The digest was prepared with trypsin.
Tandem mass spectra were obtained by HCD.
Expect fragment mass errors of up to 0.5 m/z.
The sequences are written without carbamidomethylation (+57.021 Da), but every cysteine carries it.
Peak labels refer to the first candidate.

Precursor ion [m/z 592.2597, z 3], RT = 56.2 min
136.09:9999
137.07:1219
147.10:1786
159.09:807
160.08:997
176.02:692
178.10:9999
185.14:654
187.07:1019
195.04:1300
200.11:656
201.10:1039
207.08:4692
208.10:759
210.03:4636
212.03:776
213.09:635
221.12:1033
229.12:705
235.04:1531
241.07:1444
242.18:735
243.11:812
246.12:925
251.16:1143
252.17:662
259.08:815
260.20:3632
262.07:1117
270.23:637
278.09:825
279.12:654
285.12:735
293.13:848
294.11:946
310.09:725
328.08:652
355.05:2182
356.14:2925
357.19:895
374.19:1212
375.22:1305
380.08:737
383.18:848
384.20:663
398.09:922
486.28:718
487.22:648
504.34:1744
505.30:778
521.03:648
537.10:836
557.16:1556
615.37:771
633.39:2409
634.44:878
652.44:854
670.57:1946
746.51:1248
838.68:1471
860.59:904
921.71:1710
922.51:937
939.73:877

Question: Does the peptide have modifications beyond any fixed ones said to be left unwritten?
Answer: No.

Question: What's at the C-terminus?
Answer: Lysine, symbol K.

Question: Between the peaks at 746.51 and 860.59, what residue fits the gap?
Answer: Subtraction gives 114.08, which matches the residue mass of asparagine (N) (114.04).

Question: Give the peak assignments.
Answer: 147.10 (y_1) | 260.20 (y_2) | 375.22 (y_3) | 504.34 (y_4) | 633.39 (y_5) | 746.51 (y_6) | 860.59 (y_7) | 235.04 (b_2) | 243.11 (y_2-NH3) | 486.28 (y_4-H2O) | 615.37 (y_5-H2O) | 207.08 (a_2) | 136.09 (Imm-Y) | 505.30 (y_4 iso1) | 634.44 (y_5 iso1)

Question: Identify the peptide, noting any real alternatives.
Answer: AYEEDYGSNLEEDIK, 99%

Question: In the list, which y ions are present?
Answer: y1, y2, y3, y4, y5, y6 and y7.